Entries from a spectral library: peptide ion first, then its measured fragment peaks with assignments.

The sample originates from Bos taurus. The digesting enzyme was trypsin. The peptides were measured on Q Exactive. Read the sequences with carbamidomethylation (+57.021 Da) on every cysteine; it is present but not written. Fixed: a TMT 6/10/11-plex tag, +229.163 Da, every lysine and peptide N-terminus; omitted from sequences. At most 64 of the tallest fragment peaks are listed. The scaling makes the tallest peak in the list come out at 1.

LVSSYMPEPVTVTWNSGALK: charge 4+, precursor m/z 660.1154
102.055	0.064 <Imm-E>
104.053	0.457 <Imm-M>
110.071	0.105
120.081	0.336
132.081	0.056
133.043	0.094
136.076	0.784 <Imm-Y>
159.092	0.527 <Imm-W>
166.086	0.098
169.133	0.236 <PV-CO internal>
173.128	0.078 <VT-CO internal>
175.119	0.073
197.128	0.220 <PV internal>
199.108	0.244 <PE-CO internal>
201.123	0.124 <VT internal>
216.098	0.058 <SGA internal>
227.103	0.418 <PE internal>
230.170	0.458 <tag ion>
248.181	0.060
260.140	0.060 <TW-CO internal>
280.166	0.278 <PVT-H2O internal>
288.133	0.060 <TW internal>
298.176	0.219 <PVT internal>
301.129	0.056 <WN internal>
315.259	0.059 <a(1)+>
324.156	0.067 <PEP internal>
343.254	0.145 <b(1)+>
376.276	1.000 <y(1)+>
379.237	0.087
397.246	0.064 <PVTV internal>
410.707	0.053
423.223	0.098 <PEPV internal>
442.323	0.142 <b(2)+>
473.330	0.118
480.284	0.084
484.239	0.075
489.359	0.642 <y(2)+>
490.371	0.118
494.694	0.072
498.290	0.073 <PVTVT internal>
505.323	0.065
529.355	0.096 <b(3)+>
536.309	0.076
543.333	0.099
560.399	0.190 <y(3)+>
588.390	0.062 <a(4)+>
598.377	0.244 <b(4)-H2O+>
616.387	0.505 <b(4)+>
617.415	0.399 <y(4)+>
623.340	0.060 <PEPVTV internal>
642.382	0.067
643.441	0.084
704.451	0.249 <y(5)+>
706.386	0.054
729.412	0.102
751.455	0.237 <a(5)+>
761.441	0.163 <b(5)-H2O+>
779.451	0.693 <b(5)+>
818.495	0.194 <y(6)+>
882.497	0.060 <a(6)+>
910.490	0.456 <b(6)+>
1004.579	0.083 <y(7)+>
1105.619	0.125 <y(8)+>
1136.584	0.154 <b(8)+>
Chance of being right: 99%

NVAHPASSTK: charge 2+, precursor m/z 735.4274
110.071	0.069 <Imm-H>
114.640	0.058
118.883	0.054
122.131	0.052
171.275	0.062
176.760	0.055
230.171	0.391 <tag ion>
235.117	0.081 <HP internal>
248.183	0.077
316.217	0.077 <a(1)+>
336.544	0.057
344.215	0.348 <b(1)+>
376.276	0.129 <y(1)+>
415.287	0.203 <a(2)+>
443.281	0.392 <b(2)+>
509.243	0.069
514.319	0.687 <b(3)+>
564.354	0.123 <y(3)+>
623.379	0.186 <a(4)+>
651.380	0.620 <b(4)+>
682.377	0.071
726.417	0.115 <p-H2O++>
803.396	0.069
818.488	0.082
819.475	1.000 <b(6)+>
956.538	0.180 <y(7)+>
1027.574	0.089 <y(8)+>
1311.726	0.115
1313.722	0.079
1314.727	0.137
Chance of being right: 99%

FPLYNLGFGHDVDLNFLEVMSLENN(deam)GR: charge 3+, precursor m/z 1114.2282
110.071	0.483 <Imm-H>
120.081	0.286 <Imm-F>
121.028	0.119
136.075	0.233 <Imm-Y>
138.055	0.595
159.092	0.097
167.034	0.099
168.066	0.247
175.119	0.165 <y(1)+>
186.076	0.169
197.044	0.077
204.087	0.593
211.144	0.081 <PL internal>
230.170	0.570 <tag ion>
232.140	1.000 <y(2)+>
248.181	0.115
253.092	0.090 <HD internal>
256.081	0.088
274.092	0.506
292.103	0.150
301.162	0.097
310.113	0.099 <GHD internal>
347.166	0.128 <y(3)+>
349.244	0.211 <a(1)+>
366.140	0.147
376.275	0.139
377.239	0.378 <b(1)+>
461.212	0.085 <y(4)+>
473.328	0.297
587.377	0.103 <b(3)+>
674.373	0.115
688.369	0.078 <b(10)++>
745.885	0.470 <b(11)++>
750.437	0.110 <b(4)+>
790.363	0.131 <y(7)+>
795.419	0.160 <b(12)++>
852.930	0.284 <b(13)++>
864.480	0.203 <b(5)+>
865.471	0.093
909.472	0.126 <b(14)++>
921.404	0.138 <y(8)+>
926.966	0.079
966.496	0.130 <b(15)++>
974.176	0.094
977.554	0.076 <b(6)+>
978.575	0.085
992.171	0.079
1020.482	0.192 <y(9)+>
1034.576	0.124 <b(7)+>
1040.015	0.121 <b(16)++>
1048.339	0.088
1089.594	0.081
1108.878	0.094
1149.507	0.175 <y(10)+>
1150.526	0.091
1153.641	0.080
1161.592	0.100
1181.638	0.138 <b(8)+>
1238.673	0.086 <b(9)+>
1239.668	0.094 <b(9)+ iso1>
1262.601	0.128 <y(11)+>
1523.710	0.103 <y(13)+>
1751.787	0.080
1851.862	0.092
Chance of being right: 99%

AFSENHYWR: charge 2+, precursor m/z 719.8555
110.071	0.624 <Imm-H>
112.086	0.085 <Imm-R-NH3>
120.081	0.044 <Imm-F>
136.076	0.219 <Imm-Y>
157.108	0.042 <y(1)-H2O+>
158.092	0.057 <y(1)-NH3+>
158.135	0.045
159.091	0.053 <Imm-W>
167.092	0.052
173.150	0.044
175.119	0.493 <y(1)+>
175.156	0.060
176.159	0.078
188.159	0.098
229.166	0.035
230.170	1.000 <tag ion>
248.180	0.364
252.108	0.043 <NH internal>
273.212	0.150 <a(1)+>
301.129	0.035 <HY internal>
301.207	0.241 <b(1)+>
301.243	0.098
329.239	0.115
344.171	0.056 <y(2)-NH3+>
345.199	0.043
361.196	0.051 <y(2)+>
376.275	0.176
400.275	0.039
435.720	0.034
444.232	0.052
448.275	0.052 <b(2)+>
457.297	0.034
458.230	0.108 <b(6)++>
492.302	0.090
501.232	0.034
525.763	0.033
535.306	0.043 <b(3)+>
539.763	0.050 <b(7)++>
636.352	0.033 <a(4)+>
661.315	0.038 <y(4)+>
664.351	0.096 <b(4)+>
686.822	0.175
699.333	0.170
701.181	0.059
710.853	0.055 <p-H2O++>
711.339	0.102 <p-NH3++>
723.981	0.033
730.369	0.065
758.328	0.036 <y(5)-NH3+>
775.358	0.070 <y(5)+>
778.394	0.250 <b(5)+>
814.360	0.141
832.218	0.041
887.465	0.041
915.450	0.083 <b(6)+>
991.440	0.057 <y(7)+>
1078.521	0.038 <b(7)+>
1138.505	0.079 <y(8)+>
1146.655	0.049
1209.547	0.057
1264.553	0.045
1265.594	0.038
1280.580	0.118
1281.579	0.242
Chance of being right: 99%

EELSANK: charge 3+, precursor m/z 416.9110
102.055	0.066 <Imm-E>
110.071	0.330
112.087	0.043
136.076	0.044
141.066	0.046 <SA-H2O internal>
143.118	0.223
157.125	0.080
158.093	0.046
159.077	0.080 <SA internal>
173.128	0.048 <LS-CO internal>
175.118	0.126
175.156	0.046
176.160	0.047
178.628	0.093
187.108	0.063
193.142	0.063
201.123	0.072 <LS internal>
216.144	0.107
230.170	0.981 <tag ion>
235.170	0.326
248.180	0.114
313.245	0.047
330.271	0.052
331.219	0.099 <a(1)+>
335.686	0.043
343.255	0.051
344.690	0.054
345.977	0.053
357.206	0.059
359.212	0.230 <b(1)+>
376.275	0.930 <y(1)+>
380.259	0.092
384.749	0.132
386.262	0.048
400.277	0.048
458.282	0.060
460.259	0.231 <a(2)+>
463.298	0.148
469.335	0.124
473.284	0.145
475.344	0.150
488.254	1.000 <b(2)+>
490.317	0.628 <y(2)+>
497.330	0.146
501.287	0.062
515.301	0.151
517.317	0.109
536.307	0.095
544.330	0.063 <y(3)-NH3+>
561.356	0.165 <y(3)+>
573.345	0.131 <a(3)+>
590.374	0.113
601.336	0.372 <b(3)+>
604.387	0.063
648.388	0.087 <y(4)+>
660.376	0.080 <a(4)+>
663.427	0.046
670.360	0.352 <b(4)-H2O+>
675.427	0.128
676.428	0.171
677.422	0.067
678.432	0.068
688.368	0.288 <b(4)+>
749.445	0.063
Chance of being right: 99%

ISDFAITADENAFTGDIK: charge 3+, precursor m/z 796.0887
101.071	0.135
102.055	0.123 <Imm-E>
110.071	0.477
120.081	0.966 <Imm-F>
133.043	0.156
136.076	0.586
158.092	0.079 <NA-CO internal>
159.091	0.314
169.133	0.065
173.092	0.097 <TA internal>
175.119	0.168
186.088	0.083 <NA internal>
188.159	0.072
197.128	0.126
199.108	0.102
201.123	0.099
227.102	0.114
230.170	0.925 <tag ion>
245.076	0.164 <DE internal>
248.180	0.451
249.122	0.067 <FT internal>
288.116	0.245
342.129	0.089
343.253	0.110 <b(1)+>
359.119	0.092 <DEN internal>
375.079	0.098
376.276	1.000 <y(1)+>
382.212	0.070
430.157	0.088 <ADEN internal>
438.755	0.071
473.330	0.486
475.343	0.142
480.274	0.156
489.276	0.158
489.359	0.516 <y(2)+>
515.790	0.074
530.354	0.150
545.314	0.226 <b(3)+>
597.332	0.117
604.389	0.176 <y(3)+>
612.420	0.113
628.883	0.068
659.389	0.108
661.409	0.393 <y(4)+>
662.852	0.094
663.359	0.109
663.852	0.103
692.382	0.271 <b(4)+>
712.389	0.069
712.892	0.132
717.368	0.080
739.370	0.186
762.459	0.447 <y(5)+>
763.419	0.884 <b(5)+>
797.941	0.066
798.446	0.072
848.503	0.082 <a(6)+>
876.503	0.595 <b(6)+>
901.518	0.128
909.525	0.263 <y(6)+>
959.527	0.094
977.553	0.153 <b(7)+>
1048.578	0.081 <b(8)+>
1163.608	0.123 <b(9)+>
Chance of being right: 99%